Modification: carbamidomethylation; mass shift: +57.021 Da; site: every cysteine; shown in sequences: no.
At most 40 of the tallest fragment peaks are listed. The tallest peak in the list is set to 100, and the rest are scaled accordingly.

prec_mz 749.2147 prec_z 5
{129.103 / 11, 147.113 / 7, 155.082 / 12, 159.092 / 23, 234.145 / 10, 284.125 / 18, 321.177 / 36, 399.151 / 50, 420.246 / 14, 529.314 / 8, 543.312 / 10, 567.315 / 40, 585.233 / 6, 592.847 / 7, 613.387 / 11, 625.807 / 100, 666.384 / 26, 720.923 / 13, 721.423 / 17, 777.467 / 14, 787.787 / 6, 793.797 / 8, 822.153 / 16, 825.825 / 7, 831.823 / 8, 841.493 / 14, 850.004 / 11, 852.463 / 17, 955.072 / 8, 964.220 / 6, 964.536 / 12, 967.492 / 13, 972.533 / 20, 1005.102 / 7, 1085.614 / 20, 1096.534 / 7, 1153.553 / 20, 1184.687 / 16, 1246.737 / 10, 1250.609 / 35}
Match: MRILVTGGSGLVGKAIQKVVADGAGLPGEDWVFVSSK
Confidence in the match: confident
Close rivals: none
Mods: none | Elemental formula: C168H277N45O49S | Matched intensity: 88% | Precursor neutral mass: 3741.037 Da | Order not fixed by the main ion series: M1-V5, T6-G10, G13-A15, K18-V19, V20-G25
Fragment matches: y1-H2O at 129.10 | y1 at 147.11 | internal PG at 155.08 | imm W at 159.09 | y2 at 234.15 | internal PGE at 284.13 | y3 at 321.18 | internal PGED at 399.15 | y4 at 420.25 | b11²⁺ at 543.31 | y5 at 567.32 | internal PGEDW at 585.23 | b12²⁺ at 592.85 | b5 at 613.39 | y11²⁺ at 625.81 | y6 at 666.38 | b15²⁺ at 720.92 | b15²⁺+i at 721.42 | b16²⁺ at 777.47 | b25³⁺ at 793.80 | b17²⁺ at 841.49 | y7 at 852.46 | b19²⁺ at 955.07 | y8 at 967.49 | b10 at 972.53 | b11 at 1085.61 | y9 at 1096.53 | y10 at 1153.55 | b12 at 1184.69 | b26²⁺ at 1246.74 | y11 at 1250.61

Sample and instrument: The sample derives from Homo sapiens. Fragmented by HCD.